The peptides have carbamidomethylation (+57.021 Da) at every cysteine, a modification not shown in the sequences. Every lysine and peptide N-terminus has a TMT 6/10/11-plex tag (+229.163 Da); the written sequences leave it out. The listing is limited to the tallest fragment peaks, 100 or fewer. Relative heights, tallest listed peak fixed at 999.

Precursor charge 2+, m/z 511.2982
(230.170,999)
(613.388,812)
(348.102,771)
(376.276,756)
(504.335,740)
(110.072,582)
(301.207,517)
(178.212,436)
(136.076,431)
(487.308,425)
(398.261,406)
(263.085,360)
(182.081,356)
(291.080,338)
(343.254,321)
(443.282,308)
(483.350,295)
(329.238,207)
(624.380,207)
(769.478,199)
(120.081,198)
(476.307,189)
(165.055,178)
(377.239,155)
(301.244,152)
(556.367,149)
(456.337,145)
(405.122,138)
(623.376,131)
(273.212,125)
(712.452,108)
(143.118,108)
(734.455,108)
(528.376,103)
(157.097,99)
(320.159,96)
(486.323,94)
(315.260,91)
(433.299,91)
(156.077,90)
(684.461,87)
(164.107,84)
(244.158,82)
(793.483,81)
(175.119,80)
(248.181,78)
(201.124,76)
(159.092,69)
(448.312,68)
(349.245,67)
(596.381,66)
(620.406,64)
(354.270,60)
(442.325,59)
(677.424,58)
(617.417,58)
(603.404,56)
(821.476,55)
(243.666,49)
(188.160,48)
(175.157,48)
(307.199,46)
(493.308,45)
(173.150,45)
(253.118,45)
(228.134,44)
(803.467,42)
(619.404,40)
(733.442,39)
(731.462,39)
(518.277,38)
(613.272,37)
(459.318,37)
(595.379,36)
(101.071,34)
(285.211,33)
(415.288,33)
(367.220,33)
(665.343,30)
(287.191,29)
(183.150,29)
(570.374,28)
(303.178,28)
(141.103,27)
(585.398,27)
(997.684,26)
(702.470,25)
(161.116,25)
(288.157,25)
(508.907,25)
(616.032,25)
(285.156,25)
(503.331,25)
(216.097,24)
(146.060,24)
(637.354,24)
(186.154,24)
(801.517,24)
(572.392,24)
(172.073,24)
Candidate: VNLGVGAY
Chance of being right: 0.99
Mods: only the fixed ones
Calculated monoisotopic mass: 1020.5807 Da
Backbone bonds with an ion: 7 of 7
Protein: Aspartate aminotransferase, cytoplasmic (Got1, P05201)
Location: 34-41
Residues the ladder does not order: none
Fragment annotation:
y1: 182.081
y2: 253.118
b1: 329.238
b2: 443.282
b3: 556.367
b4: 613.388
b5: 712.452
b6: 769.478
b4-H2O: 595.379
a1: 301.244
a2: 415.288
a3: 528.376
a5: 684.461
int. VGA: 228.134
int. NLG: 285.156
immonium Y: 136.076
whole tag: 230.170

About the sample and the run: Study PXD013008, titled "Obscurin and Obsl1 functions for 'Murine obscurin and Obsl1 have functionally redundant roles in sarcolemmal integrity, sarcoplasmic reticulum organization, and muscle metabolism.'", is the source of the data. Species of origin: Mus musculus. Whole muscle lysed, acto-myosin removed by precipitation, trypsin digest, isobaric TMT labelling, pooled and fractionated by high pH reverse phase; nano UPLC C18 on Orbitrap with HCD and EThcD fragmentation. Experimental condition: run type: fraction series; material: soleus muscle. The proteins underwent trypsin digestion. MS/MS on LTQ Orbitrap Elite, fragmentation by HCD.